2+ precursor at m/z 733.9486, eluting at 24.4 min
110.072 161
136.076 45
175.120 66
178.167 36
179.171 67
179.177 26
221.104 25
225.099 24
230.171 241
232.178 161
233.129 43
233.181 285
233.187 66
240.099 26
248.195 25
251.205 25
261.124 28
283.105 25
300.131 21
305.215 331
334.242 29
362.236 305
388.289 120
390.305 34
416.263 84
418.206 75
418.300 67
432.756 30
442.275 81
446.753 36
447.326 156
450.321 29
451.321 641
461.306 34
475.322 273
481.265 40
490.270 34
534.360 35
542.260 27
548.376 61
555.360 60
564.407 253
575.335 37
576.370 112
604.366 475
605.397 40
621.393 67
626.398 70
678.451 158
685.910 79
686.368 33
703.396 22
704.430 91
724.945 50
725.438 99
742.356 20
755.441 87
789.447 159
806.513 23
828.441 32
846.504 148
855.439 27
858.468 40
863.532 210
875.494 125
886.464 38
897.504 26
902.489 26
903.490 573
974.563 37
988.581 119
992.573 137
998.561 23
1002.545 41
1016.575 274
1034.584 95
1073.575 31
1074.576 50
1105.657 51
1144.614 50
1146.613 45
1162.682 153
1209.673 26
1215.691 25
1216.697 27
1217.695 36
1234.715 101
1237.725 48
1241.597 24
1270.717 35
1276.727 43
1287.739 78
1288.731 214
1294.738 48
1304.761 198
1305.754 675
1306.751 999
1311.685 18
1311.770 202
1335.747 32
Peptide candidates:
1. [+304.2071]-GLEQGNLK[+304.2071] (prob. 0.99)
Molecular formula: C52[13C]14H113N13[15N]4O19
Theoretical neutral mass: 1465.8750 Da
Precursor error: +5.2 ppm
Cleavages seen: 6 of 7
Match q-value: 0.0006
Source protein: Ubiquitin carboxyl-terminal hydrolase 16 (Usp16, Q99LG0)
Protein positions: 30-37
Observed mass: 1465.883 Da
Peak labels: 300.131 = int. QGN, 305.215 = tag ion, 334.242 = a1, 362.236 = b1, 447.326 = a2, 451.321 = y1, 475.322 = b2, 564.407 = y2, 576.370 = a3, 604.366 = b3, 678.451 = y3, 724.945 = precursor-H2O(2+), 725.438 = precursor-NH3(2+), 789.447 = b5, 846.504 = y5-NH3, 863.532 = y5, 875.494 = a6, 886.464 = b6-NH3, 903.490 = b6, 974.563 = y6-H2O, 988.581 = a7, 992.573 = y6, 998.561 = b7-H2O, 1016.575 = b7, 1105.657 = y7

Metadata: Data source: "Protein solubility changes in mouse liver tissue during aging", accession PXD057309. The sample derives from Mus musculus. Recorded for this sample: run type: fraction series; material: liver; fraction: 40. The proteins had been digested by trypsin. Mass spectrometer Orbitrap Exploris 480, fragmentation HCD.